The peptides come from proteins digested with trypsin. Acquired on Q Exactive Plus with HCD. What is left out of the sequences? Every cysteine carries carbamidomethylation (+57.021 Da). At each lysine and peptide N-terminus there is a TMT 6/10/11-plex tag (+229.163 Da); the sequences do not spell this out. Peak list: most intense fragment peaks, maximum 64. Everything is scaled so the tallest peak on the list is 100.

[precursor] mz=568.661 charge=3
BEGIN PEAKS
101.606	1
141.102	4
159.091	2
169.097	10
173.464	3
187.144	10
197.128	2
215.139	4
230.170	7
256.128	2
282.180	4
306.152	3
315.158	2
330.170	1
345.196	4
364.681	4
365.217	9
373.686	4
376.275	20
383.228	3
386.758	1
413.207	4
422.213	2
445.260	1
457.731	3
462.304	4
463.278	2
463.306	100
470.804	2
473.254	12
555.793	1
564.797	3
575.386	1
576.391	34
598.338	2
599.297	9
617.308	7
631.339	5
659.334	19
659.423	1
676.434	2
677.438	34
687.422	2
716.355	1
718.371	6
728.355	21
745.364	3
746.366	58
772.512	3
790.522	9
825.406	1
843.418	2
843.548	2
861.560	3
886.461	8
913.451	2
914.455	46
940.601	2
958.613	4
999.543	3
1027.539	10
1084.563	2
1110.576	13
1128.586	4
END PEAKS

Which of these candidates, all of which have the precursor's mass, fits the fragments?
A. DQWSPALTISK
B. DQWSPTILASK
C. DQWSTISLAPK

Answer A: DQWSPALTISK.

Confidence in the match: 99%
What each peak is:
- 141.102: int. PA-28
- 159.091: Imm-W
- 169.097: int. PA
- 187.144: int. LT-28
- 197.128: int. LT-18
- 215.139: int. LT
- 230.170: intact tag
- 256.128: int. SPA
- 282.180: int. PAL
- 345.196: b1
- 376.275: y1
- 383.228: int. PALT
- 386.758: y5-18^2
- 445.260: a2
- 463.306: y2
- 470.804: y7-18^2
- 473.254: b2
- 576.391: y3
- 631.339: a3
- 659.334: b3
- 659.423: y4-18
- 677.438: y4
- 718.371: a4
- 728.355: b4-18
- 746.366: b4
- 772.512: y5-18
- 790.522: y5
- 825.406: b5-18
- 843.418: b5
- 843.548: y6-18
- 861.560: y6
- 886.461: a6
- 914.455: b6
- 940.601: y7-18
- 958.613: y7
- 999.543: a7
- 1027.539: b7
- 1110.576: b8-18
- 1128.586: b8